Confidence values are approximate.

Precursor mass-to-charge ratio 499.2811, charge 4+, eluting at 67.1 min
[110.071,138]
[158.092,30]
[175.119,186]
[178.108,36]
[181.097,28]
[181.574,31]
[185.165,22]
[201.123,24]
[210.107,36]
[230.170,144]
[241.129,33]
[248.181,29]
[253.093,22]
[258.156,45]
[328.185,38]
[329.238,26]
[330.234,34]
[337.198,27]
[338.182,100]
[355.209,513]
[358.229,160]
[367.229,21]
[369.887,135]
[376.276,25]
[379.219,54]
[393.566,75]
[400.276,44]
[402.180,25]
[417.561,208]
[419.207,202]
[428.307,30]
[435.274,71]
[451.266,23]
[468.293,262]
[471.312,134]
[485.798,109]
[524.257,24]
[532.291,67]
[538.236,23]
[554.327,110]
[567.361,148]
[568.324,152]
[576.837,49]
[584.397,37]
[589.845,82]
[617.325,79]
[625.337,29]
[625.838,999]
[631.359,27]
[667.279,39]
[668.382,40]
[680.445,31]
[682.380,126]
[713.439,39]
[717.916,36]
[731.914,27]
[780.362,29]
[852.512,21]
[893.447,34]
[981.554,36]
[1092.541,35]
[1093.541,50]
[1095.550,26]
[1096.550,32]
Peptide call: [+229.1629]-QILEREHDLVLPM[+15.9949]R
Est. probability: 99%
Modifications: a TMT 6/10/11-plex tag on the N-terminus and oxidation on M13
Chemical formula: C84[13C]4H149N24[15N]O25S
Mass error: -1.4 ppm
Bonds covered: 11 of 13
Protein match: Fatty acid synthase (Fasn, P19096)
Position in protein: 2158-2171
Taxon: Mus musculus
Observed mass: 1993.095 Da
Matched peaks:
110.07,immonium H
158.09,y1-NH3
175.12,y1
178.11,y3-CH4SO 2+
210.11,y3 2+
230.17,cleaved tag
253.09,internal HD
258.16,y2-CH4SO
328.19,internal DLV
330.23,a1
355.21,y3-CH4SO
358.23,b1
379.22,b7 3+
402.18,y3-NH3
417.56,b8 3+
419.21,y3
435.27,b5 2+
468.29,y4-CH4SO
471.31,b2
532.29,y4
538.24,internal REHD
567.36,y5-CH4SO
568.32,b7 2+
584.40,b3
617.33,b8-NH3 2+
625.84,b8 2+
631.36,y5
680.45,y6-CH4SO
682.38,b9 2+
713.44,b4
731.91,b10 2+
852.51,b5-NH3
981.55,b6-NH3

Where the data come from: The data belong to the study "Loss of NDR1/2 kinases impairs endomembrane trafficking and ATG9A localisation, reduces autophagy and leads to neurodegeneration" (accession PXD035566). Sample: Mus musculus. Conditions of this sample: strain: C57BL/6J background; material: hippocampus; time: postnatal day 20; extract: total proteome (phospho-enrichment flow-through), high-pH reversed-phase fraction; tmt mix: 5 control and 5 Ndr1/2 double knockout hippocampi; fraction: high-pH fraction 4. Protein digestion was performed with trypsin. The instrument was Orbitrap Eclipse, and the fragmentation method was HCD.